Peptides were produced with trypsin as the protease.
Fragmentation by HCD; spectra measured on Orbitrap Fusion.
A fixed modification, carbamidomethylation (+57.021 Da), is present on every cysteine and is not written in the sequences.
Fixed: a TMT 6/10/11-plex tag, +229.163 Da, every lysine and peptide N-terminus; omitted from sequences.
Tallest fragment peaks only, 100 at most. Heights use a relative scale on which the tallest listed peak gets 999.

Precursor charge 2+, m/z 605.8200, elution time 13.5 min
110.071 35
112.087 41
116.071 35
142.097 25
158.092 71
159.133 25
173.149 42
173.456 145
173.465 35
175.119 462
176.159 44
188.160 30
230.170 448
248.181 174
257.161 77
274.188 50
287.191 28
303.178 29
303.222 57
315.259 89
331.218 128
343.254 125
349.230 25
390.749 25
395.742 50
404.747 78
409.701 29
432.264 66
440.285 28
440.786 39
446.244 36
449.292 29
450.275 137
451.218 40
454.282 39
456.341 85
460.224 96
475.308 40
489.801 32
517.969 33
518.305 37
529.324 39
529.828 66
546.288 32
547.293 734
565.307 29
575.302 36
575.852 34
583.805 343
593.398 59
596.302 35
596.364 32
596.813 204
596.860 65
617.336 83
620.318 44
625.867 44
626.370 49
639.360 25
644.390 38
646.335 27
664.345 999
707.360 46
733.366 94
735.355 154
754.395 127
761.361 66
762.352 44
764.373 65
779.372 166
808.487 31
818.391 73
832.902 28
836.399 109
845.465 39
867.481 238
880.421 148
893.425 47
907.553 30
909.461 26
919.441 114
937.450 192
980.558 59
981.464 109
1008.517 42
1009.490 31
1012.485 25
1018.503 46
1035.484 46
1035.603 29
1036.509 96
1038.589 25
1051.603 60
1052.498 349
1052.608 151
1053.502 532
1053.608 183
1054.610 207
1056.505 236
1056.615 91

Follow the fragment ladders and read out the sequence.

Charge 2+ and m/z 605.8200 put the neutral mass of the precursor at 1209.625 Da.

y ions, from the C-terminus, starting at water plus a proton (19.018):
y1 175.119: +156.101 = R
y2 274.188: +99.069 = V
y ion 664.345: +390.157 = an unread stretch
y ion 779.372: +115.027 = possibly D
y ion 880.421: +101.049 = T
The last y ion falls 330.21 short of MH+, which corresponds to T with the terminal +229.16

Stepping through the b ions from the N-terminus, beginning from a proton (1.007):
b1 331.218: +330.211 = T with the terminal +229.16
b2 432.264: +101.046 = T
b3 547.293: +115.029 = possibly D
b5 735.355: +188.062 = tentatively G + M, or S + T, order unknown
b6 836.399: +101.044 = T
b7 937.450: +101.051 = T
MH+ less water exceeds the last b ion by 255.17, corresponding to tentatively R + V, order unknown

Result: TT<115.029><188.062>TTVR, incomplete where a mass is shown.

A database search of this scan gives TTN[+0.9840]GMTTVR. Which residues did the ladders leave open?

115.029 = N[+0.9840] (calculated 115.027)
188.062 = GM (calculated 188.062)
Its calculated mass is 1209.623 Da, and the precursor gives 1209.625.

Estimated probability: 99%
Peak identities:
| m/z | ion |
|---|---|
| 112.087 | Imm-R-NH3 |
| 158.092 | y1-NH3 |
| 175.119 | y1 |
| 230.170 | intact tag |
| 257.161 | y2-NH3 |
| 274.188 | y2 |
| 303.222 | a1 |
| 331.218 | b1 |
| 432.264 | b2 |
| 547.293 | b3 |
| 596.813 | precursor-H2O 2+ |
| 646.335 | y6-H2O |
| 664.345 | y6 |
| 707.360 | a5 |
| 735.355 | b5 |
| 761.361 | y7-H2O |
| 762.352 | y7-NH3 |
| 779.372 | y7 |
| 818.391 | b6-H2O |
| 836.399 | b6 |
| 880.421 | y8 |
| 909.461 | a7 |
| 919.441 | b7-H2O |
| 937.450 | b7 |
| 1018.503 | b8-H2O |